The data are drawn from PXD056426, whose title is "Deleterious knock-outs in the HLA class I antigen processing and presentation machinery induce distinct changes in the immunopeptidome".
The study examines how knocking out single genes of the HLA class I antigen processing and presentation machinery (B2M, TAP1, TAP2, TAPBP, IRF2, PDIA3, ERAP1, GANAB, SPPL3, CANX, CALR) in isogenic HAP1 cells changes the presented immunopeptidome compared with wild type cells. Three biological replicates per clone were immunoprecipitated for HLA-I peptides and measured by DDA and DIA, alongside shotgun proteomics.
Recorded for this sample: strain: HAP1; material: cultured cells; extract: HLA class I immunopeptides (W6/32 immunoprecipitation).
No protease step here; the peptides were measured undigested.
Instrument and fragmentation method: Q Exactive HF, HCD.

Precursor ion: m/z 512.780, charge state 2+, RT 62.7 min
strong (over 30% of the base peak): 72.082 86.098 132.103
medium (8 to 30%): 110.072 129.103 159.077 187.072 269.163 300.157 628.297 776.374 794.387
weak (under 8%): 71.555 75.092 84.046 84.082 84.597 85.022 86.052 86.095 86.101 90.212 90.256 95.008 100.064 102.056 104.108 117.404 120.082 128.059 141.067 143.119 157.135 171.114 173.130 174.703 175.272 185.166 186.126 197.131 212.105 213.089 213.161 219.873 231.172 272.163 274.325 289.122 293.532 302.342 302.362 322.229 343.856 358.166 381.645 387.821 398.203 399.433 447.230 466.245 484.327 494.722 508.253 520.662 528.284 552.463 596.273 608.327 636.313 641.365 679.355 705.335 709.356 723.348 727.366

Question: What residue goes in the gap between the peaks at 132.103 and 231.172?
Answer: A residue mass of 99.068, that of valine (V), matches the observed gap of 99.069.

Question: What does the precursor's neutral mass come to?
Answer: The neutral mass is 1023.545 Da, from (m/z − 1.00728) × 2.

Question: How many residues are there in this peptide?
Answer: 10 residues.

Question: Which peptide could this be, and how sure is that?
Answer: GELQHASAVL, probability 99%

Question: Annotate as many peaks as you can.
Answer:
72.082 immonium V
84.046 immonium E-H2O
86.098 immonium L/I
102.056 immonium E
110.072 immonium H
132.103 y1
143.119 int(AV-CO)
159.077 a2
171.114 int(AV)
187.072 b2
213.161 y2-H2O
231.172 y2
272.163 a3
300.157 b3
447.230 b9++
508.253 int(ELQH)
636.313 b6
705.335 b7-H2O
723.348 b7
776.374 b8-H2O
794.387 b8

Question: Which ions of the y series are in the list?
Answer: y1 and y2.

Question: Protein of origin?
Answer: Mitotic checkpoint serine/threonine-protein kinase BUB1 (BUB1, O43683), residues 113 to 122.

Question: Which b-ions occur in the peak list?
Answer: b2, b3, b6, b7, b8 and b9.

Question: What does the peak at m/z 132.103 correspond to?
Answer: What appears at m/z 132.103 is y1, namely the last residue (L), charge 1+.